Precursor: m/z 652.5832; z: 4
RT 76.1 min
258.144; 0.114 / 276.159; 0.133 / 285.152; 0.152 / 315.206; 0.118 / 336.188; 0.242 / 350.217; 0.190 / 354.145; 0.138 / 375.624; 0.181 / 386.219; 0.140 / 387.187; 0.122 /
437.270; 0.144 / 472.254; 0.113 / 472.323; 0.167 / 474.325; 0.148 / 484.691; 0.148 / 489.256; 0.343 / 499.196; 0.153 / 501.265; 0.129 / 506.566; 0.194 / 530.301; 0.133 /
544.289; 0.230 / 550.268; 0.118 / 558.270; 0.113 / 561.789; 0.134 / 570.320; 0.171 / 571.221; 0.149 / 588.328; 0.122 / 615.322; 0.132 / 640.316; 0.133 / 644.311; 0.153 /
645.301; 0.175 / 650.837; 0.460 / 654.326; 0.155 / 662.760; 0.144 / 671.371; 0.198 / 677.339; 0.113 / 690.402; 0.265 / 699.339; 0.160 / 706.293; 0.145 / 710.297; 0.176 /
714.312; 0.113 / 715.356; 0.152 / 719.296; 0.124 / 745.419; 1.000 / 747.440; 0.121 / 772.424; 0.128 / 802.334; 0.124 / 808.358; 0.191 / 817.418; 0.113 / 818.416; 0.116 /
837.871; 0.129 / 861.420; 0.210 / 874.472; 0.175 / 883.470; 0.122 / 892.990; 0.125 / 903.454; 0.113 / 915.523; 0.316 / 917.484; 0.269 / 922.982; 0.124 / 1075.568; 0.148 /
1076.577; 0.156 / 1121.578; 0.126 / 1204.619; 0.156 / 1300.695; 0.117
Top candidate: no reliable match
Measured neutral mass: 2606.304 Da

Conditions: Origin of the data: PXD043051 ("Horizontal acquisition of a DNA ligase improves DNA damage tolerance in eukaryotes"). Biological source: Adineta vaga. Sample conditions: material: whole animal soluble protein extract. The protease used was trypsin. Spectrometer: timsTOF Pro.